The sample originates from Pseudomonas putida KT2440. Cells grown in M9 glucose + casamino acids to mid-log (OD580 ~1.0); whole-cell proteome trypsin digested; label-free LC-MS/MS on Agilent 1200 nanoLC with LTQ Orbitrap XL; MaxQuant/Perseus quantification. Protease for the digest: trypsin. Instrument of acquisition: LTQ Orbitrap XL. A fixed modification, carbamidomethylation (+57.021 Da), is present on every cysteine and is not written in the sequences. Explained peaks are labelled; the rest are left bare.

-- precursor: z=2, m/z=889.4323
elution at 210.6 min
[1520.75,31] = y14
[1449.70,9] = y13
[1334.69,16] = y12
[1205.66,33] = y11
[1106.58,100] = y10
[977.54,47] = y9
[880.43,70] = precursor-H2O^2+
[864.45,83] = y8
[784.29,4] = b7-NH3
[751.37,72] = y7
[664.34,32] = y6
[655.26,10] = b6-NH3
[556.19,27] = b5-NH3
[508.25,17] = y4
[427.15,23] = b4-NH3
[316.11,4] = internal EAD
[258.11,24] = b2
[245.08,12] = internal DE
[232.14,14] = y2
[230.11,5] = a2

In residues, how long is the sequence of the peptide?
A total of 16 residues.

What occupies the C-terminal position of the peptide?
Arginine, R.

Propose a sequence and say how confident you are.
1. QEADEVEILSGVFEGR	secure

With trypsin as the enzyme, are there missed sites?
Zero missed sites.